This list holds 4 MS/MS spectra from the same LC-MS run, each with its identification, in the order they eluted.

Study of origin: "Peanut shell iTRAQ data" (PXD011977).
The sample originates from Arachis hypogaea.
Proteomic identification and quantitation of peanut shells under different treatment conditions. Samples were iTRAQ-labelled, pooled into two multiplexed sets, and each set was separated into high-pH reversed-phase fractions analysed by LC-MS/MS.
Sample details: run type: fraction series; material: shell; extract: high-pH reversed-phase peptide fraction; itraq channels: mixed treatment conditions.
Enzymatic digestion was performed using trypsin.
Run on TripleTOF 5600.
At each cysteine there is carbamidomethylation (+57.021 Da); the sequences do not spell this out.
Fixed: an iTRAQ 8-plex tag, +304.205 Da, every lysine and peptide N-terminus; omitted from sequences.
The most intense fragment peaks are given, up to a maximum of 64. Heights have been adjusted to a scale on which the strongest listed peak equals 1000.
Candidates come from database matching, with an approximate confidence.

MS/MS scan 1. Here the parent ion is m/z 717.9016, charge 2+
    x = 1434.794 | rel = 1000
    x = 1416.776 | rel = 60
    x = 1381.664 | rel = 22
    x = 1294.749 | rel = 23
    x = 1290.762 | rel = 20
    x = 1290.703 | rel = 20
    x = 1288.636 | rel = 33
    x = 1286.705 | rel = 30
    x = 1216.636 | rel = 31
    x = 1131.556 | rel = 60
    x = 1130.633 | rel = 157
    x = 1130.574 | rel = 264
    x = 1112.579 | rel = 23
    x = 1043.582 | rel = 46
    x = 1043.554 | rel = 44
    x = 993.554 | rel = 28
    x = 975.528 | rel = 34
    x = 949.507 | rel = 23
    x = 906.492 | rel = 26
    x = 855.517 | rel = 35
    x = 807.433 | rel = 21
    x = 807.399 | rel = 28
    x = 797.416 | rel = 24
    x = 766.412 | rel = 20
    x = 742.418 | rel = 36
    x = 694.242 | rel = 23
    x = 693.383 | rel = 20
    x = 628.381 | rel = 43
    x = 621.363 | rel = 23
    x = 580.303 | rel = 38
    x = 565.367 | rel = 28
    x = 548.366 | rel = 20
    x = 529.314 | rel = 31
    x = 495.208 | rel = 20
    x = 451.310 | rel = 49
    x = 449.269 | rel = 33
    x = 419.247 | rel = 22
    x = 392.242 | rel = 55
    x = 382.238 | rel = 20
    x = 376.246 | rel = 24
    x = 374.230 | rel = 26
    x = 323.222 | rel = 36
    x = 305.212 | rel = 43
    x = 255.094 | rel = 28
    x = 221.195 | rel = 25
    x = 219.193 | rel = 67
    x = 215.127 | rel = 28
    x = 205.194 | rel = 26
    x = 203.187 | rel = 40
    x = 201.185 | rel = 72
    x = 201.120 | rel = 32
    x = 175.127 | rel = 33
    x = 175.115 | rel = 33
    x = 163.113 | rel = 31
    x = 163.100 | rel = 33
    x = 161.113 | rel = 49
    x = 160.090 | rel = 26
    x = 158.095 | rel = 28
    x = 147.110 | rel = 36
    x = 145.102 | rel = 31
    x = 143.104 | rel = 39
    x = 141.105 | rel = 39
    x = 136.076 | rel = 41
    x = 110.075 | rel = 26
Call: SGMLNVSPIGR
Posterior probability: 90%
PTMs: only the fixed ones
Explained intensity: 44%
Bonds covered: 6 of 10
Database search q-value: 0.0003
Precursor neutral mass: 1433.789 Da
Peak assignments:
    x = 1434.794 | rel = 1000 | id = precursor
    x = 1416.776 | rel = 60 | id = ?
    x = 1381.664 | rel = 22 | id = ?
    x = 1294.749 | rel = 23 | id = ?
    x = 1290.762 | rel = 20 | id = ?
    x = 1290.703 | rel = 20 | id = ?
    x = 1288.636 | rel = 33 | id = ?
    x = 1286.705 | rel = 30 | id = ?
    x = 1216.636 | rel = 31 | id = ?
    x = 1131.556 | rel = 60 | id = ?
    x = 1130.633 | rel = 157 | id = ?
    x = 1130.574 | rel = 264 | id = ?
    x = 1112.579 | rel = 23 | id = ?
    x = 1043.582 | rel = 46 | id = ?
    x = 1043.554 | rel = 44 | id = y10
    x = 993.554 | rel = 28 | id = ?
    x = 975.528 | rel = 34 | id = b7-H2O
    x = 949.507 | rel = 23 | id = ?
    x = 906.492 | rel = 26 | id = b6
    x = 855.517 | rel = 35 | id = y8
    x = 807.433 | rel = 21 | id = b5
    x = 807.399 | rel = 28 | id = ?
    x = 797.416 | rel = 24 | id = ?
    x = 766.412 | rel = 20 | id = ?
    x = 742.418 | rel = 36 | id = y7
    x = 694.242 | rel = 23 | id = ?
    x = 693.383 | rel = 20 | id = b4
    x = 628.381 | rel = 43 | id = y6
    x = 621.363 | rel = 23 | id = ?
    x = 580.303 | rel = 38 | id = b3
    x = 565.367 | rel = 28 | id = ?
    x = 548.366 | rel = 20 | id = ?
    x = 529.314 | rel = 31 | id = y5
    x = 495.208 | rel = 20 | id = ?
    x = 451.310 | rel = 49 | id = ?
    x = 449.269 | rel = 33 | id = b2
    x = 419.247 | rel = 22 | id = y8-H2O²⁺
    x = 392.242 | rel = 55 | id = b1
    x = 382.238 | rel = 20 | id = ?
    x = 376.246 | rel = 24 | id = ?
    x = 374.230 | rel = 26 | id = ?
    x = 323.222 | rel = 36 | id = ?
    x = 305.212 | rel = 43 | id = whole tag
    x = 255.094 | rel = 28 | id = ?
    x = 221.195 | rel = 25 | id = ?
    x = 219.193 | rel = 67 | id = ?
    x = 215.127 | rel = 28 | id = ?
    x = 205.194 | rel = 26 | id = ?
    x = 203.187 | rel = 40 | id = ?
    x = 201.185 | rel = 72 | id = ?
    x = 201.120 | rel = 32 | id = ?
    x = 175.127 | rel = 33 | id = ?
    x = 175.115 | rel = 33 | id = ?
    x = 163.113 | rel = 31 | id = ?
    x = 163.100 | rel = 33 | id = ?
    x = 161.113 | rel = 49 | id = ?
    x = 160.090 | rel = 26 | id = ?
    x = 158.095 | rel = 28 | id = y1-NH3
    x = 147.110 | rel = 36 | id = ?
    x = 145.102 | rel = 31 | id = ?
    x = 143.104 | rel = 39 | id = ?
    x = 141.105 | rel = 39 | id = ?
    x = 136.076 | rel = 41 | id = ?
    x = 110.075 | rel = 26 | id = ?

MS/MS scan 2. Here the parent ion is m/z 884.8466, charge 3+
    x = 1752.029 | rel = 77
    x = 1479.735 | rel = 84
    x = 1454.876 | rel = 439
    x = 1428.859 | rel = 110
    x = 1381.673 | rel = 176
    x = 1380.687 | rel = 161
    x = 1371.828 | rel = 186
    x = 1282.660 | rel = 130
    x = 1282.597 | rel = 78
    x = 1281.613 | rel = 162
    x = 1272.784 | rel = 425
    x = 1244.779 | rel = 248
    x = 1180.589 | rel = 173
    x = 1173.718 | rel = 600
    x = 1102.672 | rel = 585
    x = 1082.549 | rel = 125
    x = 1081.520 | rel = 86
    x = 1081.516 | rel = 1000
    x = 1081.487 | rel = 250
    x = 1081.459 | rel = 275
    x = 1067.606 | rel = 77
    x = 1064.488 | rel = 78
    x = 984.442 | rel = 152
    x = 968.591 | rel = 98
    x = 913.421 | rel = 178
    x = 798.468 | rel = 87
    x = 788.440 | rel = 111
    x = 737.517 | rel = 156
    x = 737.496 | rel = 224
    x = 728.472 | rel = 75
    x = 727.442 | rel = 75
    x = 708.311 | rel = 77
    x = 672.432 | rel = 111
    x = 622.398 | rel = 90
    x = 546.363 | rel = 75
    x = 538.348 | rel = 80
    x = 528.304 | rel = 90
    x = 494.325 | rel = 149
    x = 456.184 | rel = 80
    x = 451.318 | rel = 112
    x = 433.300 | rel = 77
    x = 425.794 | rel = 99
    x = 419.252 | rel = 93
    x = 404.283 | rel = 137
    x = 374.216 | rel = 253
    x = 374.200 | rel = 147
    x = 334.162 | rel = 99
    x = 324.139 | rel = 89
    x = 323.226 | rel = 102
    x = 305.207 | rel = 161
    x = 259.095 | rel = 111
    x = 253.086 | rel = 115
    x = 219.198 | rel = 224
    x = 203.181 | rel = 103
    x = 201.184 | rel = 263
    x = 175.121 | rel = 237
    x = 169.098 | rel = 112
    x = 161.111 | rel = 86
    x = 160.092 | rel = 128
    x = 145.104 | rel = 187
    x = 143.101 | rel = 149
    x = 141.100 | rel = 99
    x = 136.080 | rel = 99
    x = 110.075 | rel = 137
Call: KIHDAVVTVPAYFNDAQR
Posterior probability: 99%
PTMs: only the fixed ones
Explained intensity: 47%
Bonds covered: 13 of 17
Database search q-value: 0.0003
Precursor neutral mass: 2651.518 Da
Peak assignments:
    x = 1752.029 | rel = 77 | id = ?
    x = 1479.735 | rel = 84 | id = y13
    x = 1454.876 | rel = 439 | id = b8-H2O
    x = 1428.859 | rel = 110 | id = ?
    x = 1381.673 | rel = 176 | id = ?
    x = 1380.687 | rel = 161 | id = y12
    x = 1371.828 | rel = 186 | id = ?
    x = 1282.660 | rel = 130 | id = ?
    x = 1282.597 | rel = 78 | id = ?
    x = 1281.613 | rel = 162 | id = y11
    x = 1272.784 | rel = 425 | id = b6
    x = 1244.779 | rel = 248 | id = ?
    x = 1180.589 | rel = 173 | id = y10
    x = 1173.718 | rel = 600 | id = b5
    x = 1102.672 | rel = 585 | id = b4
    x = 1082.549 | rel = 125 | id = ?
    x = 1081.520 | rel = 86 | id = ?
    x = 1081.516 | rel = 1000 | id = y9
    x = 1081.487 | rel = 250 | id = ?
    x = 1081.459 | rel = 275 | id = ?
    x = 1067.606 | rel = 77 | id = ?
    x = 1064.488 | rel = 78 | id = y9-NH3
    x = 984.442 | rel = 152 | id = y8
    x = 968.591 | rel = 98 | id = ?
    x = 913.421 | rel = 178 | id = y7
    x = 798.468 | rel = 87 | id = ?
    x = 788.440 | rel = 111 | id = ?
    x = 737.517 | rel = 156 | id = b1
    x = 737.496 | rel = 224 | id = ?
    x = 728.472 | rel = 75 | id = ?
    x = 727.442 | rel = 75 | id = ?
    x = 708.311 | rel = 77 | id = ?
    x = 672.432 | rel = 111 | id = ?
    x = 622.398 | rel = 90 | id = ?
    x = 546.363 | rel = 75 | id = ?
    x = 538.348 | rel = 80 | id = ?
    x = 528.304 | rel = 90 | id = ?
    x = 494.325 | rel = 149 | id = b3²⁺
    x = 456.184 | rel = 80 | id = ?
    x = 451.318 | rel = 112 | id = ?
    x = 433.300 | rel = 77 | id = ?
    x = 425.794 | rel = 99 | id = b2²⁺
    x = 419.252 | rel = 93 | id = ?
    x = 404.283 | rel = 137 | id = ?
    x = 374.216 | rel = 253 | id = y3
    x = 374.200 | rel = 147 | id = ?
    x = 334.162 | rel = 99 | id = ?
    x = 324.139 | rel = 89 | id = ?
    x = 323.226 | rel = 102 | id = ?
    x = 305.207 | rel = 161 | id = ?
    x = 259.095 | rel = 111 | id = ?
    x = 253.086 | rel = 115 | id = ?
    x = 219.198 | rel = 224 | id = ?
    x = 203.181 | rel = 103 | id = ?
    x = 201.184 | rel = 263 | id = ?
    x = 175.121 | rel = 237 | id = y1
    x = 169.098 | rel = 112 | id = internal-PA
    x = 161.111 | rel = 86 | id = ?
    x = 160.092 | rel = 128 | id = ?
    x = 145.104 | rel = 187 | id = ?
    x = 143.101 | rel = 149 | id = ?
    x = 141.100 | rel = 99 | id = internal-PA-CO
    x = 136.080 | rel = 99 | id = ?
    x = 110.075 | rel = 137 | id = ?

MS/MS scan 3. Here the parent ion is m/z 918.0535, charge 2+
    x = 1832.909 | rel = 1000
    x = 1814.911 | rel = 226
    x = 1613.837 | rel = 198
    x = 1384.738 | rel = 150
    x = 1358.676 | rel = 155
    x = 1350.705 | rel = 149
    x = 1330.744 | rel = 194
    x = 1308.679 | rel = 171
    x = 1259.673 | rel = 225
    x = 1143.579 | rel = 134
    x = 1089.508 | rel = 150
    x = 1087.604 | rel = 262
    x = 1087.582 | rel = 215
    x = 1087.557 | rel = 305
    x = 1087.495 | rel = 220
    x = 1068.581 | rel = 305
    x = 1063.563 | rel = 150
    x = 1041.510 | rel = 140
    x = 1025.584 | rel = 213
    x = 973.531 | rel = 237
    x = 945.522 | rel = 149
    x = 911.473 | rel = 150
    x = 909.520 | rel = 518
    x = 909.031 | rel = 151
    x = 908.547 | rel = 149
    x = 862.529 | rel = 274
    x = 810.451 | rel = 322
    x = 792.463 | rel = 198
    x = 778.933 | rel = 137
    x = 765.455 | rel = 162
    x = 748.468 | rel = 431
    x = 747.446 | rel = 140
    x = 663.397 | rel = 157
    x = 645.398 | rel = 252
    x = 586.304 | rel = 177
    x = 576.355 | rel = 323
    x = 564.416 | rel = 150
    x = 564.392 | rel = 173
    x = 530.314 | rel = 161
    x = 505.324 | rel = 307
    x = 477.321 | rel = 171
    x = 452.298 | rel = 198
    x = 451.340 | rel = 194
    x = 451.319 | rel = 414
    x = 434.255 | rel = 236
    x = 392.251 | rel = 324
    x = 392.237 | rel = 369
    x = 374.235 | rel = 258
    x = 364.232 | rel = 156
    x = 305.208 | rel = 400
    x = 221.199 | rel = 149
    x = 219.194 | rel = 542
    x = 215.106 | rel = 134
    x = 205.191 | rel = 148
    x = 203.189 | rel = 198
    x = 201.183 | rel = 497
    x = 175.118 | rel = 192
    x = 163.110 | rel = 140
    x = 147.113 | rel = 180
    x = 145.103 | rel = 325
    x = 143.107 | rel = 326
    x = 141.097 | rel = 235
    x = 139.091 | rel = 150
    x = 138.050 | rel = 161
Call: SIASFYNPSLK
Posterior probability: 99%
PTMs: only the fixed ones
Explained intensity: 30%
Bonds covered: 9 of 10
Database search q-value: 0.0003
Protein match: aminocyclopropanecarboxylate oxidase (Ahy_A07g033775, A0A445CAG0)
Precursor neutral mass: 1834.092 Da
Peak assignments:
    x = 1832.909 | rel = 1000 | id = ?
    x = 1814.911 | rel = 226 | id = ?
    x = 1613.837 | rel = 198 | id = ?
    x = 1384.738 | rel = 150 | id = b10
    x = 1358.676 | rel = 155 | id = ?
    x = 1350.705 | rel = 149 | id = ?
    x = 1330.744 | rel = 194 | id = y9
    x = 1308.679 | rel = 171 | id = ?
    x = 1259.673 | rel = 225 | id = y8
    x = 1143.579 | rel = 134 | id = ?
    x = 1089.508 | rel = 150 | id = ?
    x = 1087.604 | rel = 262 | id = ?
    x = 1087.582 | rel = 215 | id = b7
    x = 1087.557 | rel = 305 | id = ?
    x = 1087.495 | rel = 220 | id = ?
    x = 1068.581 | rel = 305 | id = ?
    x = 1063.563 | rel = 150 | id = ?
    x = 1041.510 | rel = 140 | id = ?
    x = 1025.584 | rel = 213 | id = y6
    x = 973.531 | rel = 237 | id = b6
    x = 945.522 | rel = 149 | id = ?
    x = 911.473 | rel = 150 | id = ?
    x = 909.520 | rel = 518 | id = precursor-NH3²⁺
    x = 909.031 | rel = 151 | id = precursor-H2O²⁺
    x = 908.547 | rel = 149 | id = ?
    x = 862.529 | rel = 274 | id = y5
    x = 810.451 | rel = 322 | id = b5
    x = 792.463 | rel = 198 | id = b5-H2O
    x = 778.933 | rel = 137 | id = ?
    x = 765.455 | rel = 162 | id = ?
    x = 748.468 | rel = 431 | id = ?
    x = 747.446 | rel = 140 | id = ?
    x = 663.397 | rel = 157 | id = b4
    x = 645.398 | rel = 252 | id = b4-H2O
    x = 586.304 | rel = 177 | id = ?
    x = 576.355 | rel = 323 | id = b3
    x = 564.416 | rel = 150 | id = ?
    x = 564.392 | rel = 173 | id = y2
    x = 530.314 | rel = 161 | id = ?
    x = 505.324 | rel = 307 | id = b2
    x = 477.321 | rel = 171 | id = ?
    x = 452.298 | rel = 198 | id = ?
    x = 451.340 | rel = 194 | id = ?
    x = 451.319 | rel = 414 | id = y1
    x = 434.255 | rel = 236 | id = ?
    x = 392.251 | rel = 324 | id = b1
    x = 392.237 | rel = 369 | id = ?
    x = 374.235 | rel = 258 | id = ?
    x = 364.232 | rel = 156 | id = ?
    x = 305.208 | rel = 400 | id = ?
    x = 221.199 | rel = 149 | id = ?
    x = 219.194 | rel = 542 | id = ?
    x = 215.106 | rel = 134 | id = ?
    x = 205.191 | rel = 148 | id = ?
    x = 203.189 | rel = 198 | id = ?
    x = 201.183 | rel = 497 | id = ?
    x = 175.118 | rel = 192 | id = ?
    x = 163.110 | rel = 140 | id = ?
    x = 147.113 | rel = 180 | id = ?
    x = 145.103 | rel = 325 | id = ?
    x = 143.107 | rel = 326 | id = ?
    x = 141.097 | rel = 235 | id = ?
    x = 139.091 | rel = 150 | id = ?
    x = 138.050 | rel = 161 | id = ?

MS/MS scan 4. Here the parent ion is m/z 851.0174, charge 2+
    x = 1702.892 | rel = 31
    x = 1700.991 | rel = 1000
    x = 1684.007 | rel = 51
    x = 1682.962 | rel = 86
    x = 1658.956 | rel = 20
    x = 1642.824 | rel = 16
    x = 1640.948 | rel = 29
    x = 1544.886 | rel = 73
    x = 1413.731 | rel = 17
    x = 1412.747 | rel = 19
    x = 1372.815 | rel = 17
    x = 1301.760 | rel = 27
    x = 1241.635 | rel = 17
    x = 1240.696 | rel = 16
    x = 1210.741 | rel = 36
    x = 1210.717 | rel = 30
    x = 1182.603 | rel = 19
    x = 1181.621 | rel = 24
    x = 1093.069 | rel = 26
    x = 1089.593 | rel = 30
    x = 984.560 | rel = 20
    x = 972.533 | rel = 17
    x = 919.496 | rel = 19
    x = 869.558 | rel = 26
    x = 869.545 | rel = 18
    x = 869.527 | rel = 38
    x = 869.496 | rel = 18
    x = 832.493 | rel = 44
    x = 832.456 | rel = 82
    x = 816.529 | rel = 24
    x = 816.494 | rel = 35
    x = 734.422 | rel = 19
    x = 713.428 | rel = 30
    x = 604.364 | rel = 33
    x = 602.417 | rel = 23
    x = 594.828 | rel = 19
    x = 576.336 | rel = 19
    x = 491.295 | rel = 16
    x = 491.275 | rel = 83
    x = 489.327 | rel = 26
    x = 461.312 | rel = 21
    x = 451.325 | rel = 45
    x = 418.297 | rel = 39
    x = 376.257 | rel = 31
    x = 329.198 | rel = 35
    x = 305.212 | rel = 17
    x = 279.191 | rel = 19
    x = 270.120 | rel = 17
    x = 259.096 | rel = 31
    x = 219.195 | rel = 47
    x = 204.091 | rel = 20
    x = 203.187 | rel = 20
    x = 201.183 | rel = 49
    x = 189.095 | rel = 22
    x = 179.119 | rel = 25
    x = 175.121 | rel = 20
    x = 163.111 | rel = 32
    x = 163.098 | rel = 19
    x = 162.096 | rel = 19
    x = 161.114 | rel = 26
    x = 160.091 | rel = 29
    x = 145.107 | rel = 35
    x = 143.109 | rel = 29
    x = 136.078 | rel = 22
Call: ADILDSALLRPGR
Posterior probability: 90%
PTMs: only the fixed ones
Explained intensity: 50%
Bonds covered: 8 of 12
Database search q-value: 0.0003
Precursor neutral mass: 1700.020 Da
Peak assignments:
    x = 1702.892 | rel = 31 | id = ?
    x = 1700.991 | rel = 1000 | id = precursor
    x = 1684.007 | rel = 51 | id = ?
    x = 1682.962 | rel = 86 | id = ?
    x = 1658.956 | rel = 20 | id = ?
    x = 1642.824 | rel = 16 | id = ?
    x = 1640.948 | rel = 29 | id = ?
    x = 1544.886 | rel = 73 | id = ?
    x = 1413.731 | rel = 17 | id = ?
    x = 1412.747 | rel = 19 | id = ?
    x = 1372.815 | rel = 17 | id = b10
    x = 1301.760 | rel = 27 | id = ?
    x = 1241.635 | rel = 17 | id = ?
    x = 1240.696 | rel = 16 | id = ?
    x = 1210.741 | rel = 36 | id = ?
    x = 1210.717 | rel = 30 | id = y11
    x = 1182.603 | rel = 19 | id = ?
    x = 1181.621 | rel = 24 | id = ?
    x = 1093.069 | rel = 26 | id = ?
    x = 1089.593 | rel = 30 | id = ?
    x = 984.560 | rel = 20 | id = y9
    x = 972.533 | rel = 17 | id = b7-H2O
    x = 919.496 | rel = 19 | id = b6
    x = 869.558 | rel = 26 | id = ?
    x = 869.545 | rel = 18 | id = ?
    x = 869.527 | rel = 38 | id = y8
    x = 869.496 | rel = 18 | id = ?
    x = 832.493 | rel = 44 | id = ?
    x = 832.456 | rel = 82 | id = b5
    x = 816.529 | rel = 24 | id = ?
    x = 816.494 | rel = 35 | id = ?
    x = 734.422 | rel = 19 | id = ?
    x = 713.428 | rel = 30 | id = ?
    x = 604.364 | rel = 33 | id = b3
    x = 602.417 | rel = 23 | id = ?
    x = 594.828 | rel = 19 | id = ?
    x = 576.336 | rel = 19 | id = ?
    x = 491.295 | rel = 16 | id = ?
    x = 491.275 | rel = 83 | id = b2
    x = 489.327 | rel = 26 | id = ?
    x = 461.312 | rel = 21 | id = ?
    x = 451.325 | rel = 45 | id = ?
    x = 418.297 | rel = 39 | id = ?
    x = 376.257 | rel = 31 | id = b1
    x = 329.198 | rel = 35 | id = y3
    x = 305.212 | rel = 17 | id = whole tag
    x = 279.191 | rel = 19 | id = ?
    x = 270.120 | rel = 17 | id = ?
    x = 259.096 | rel = 31 | id = ?
    x = 219.195 | rel = 47 | id = ?
    x = 204.091 | rel = 20 | id = ?
    x = 203.187 | rel = 20 | id = ?
    x = 201.183 | rel = 49 | id = ?
    x = 189.095 | rel = 22 | id = ?
    x = 179.119 | rel = 25 | id = ?
    x = 175.121 | rel = 20 | id = y1
    x = 163.111 | rel = 32 | id = ?
    x = 163.098 | rel = 19 | id = ?
    x = 162.096 | rel = 19 | id = ?
    x = 161.114 | rel = 26 | id = ?
    x = 160.091 | rel = 29 | id = ?
    x = 145.107 | rel = 35 | id = ?
    x = 143.109 | rel = 29 | id = ?
    x = 136.078 | rel = 22 | id = ?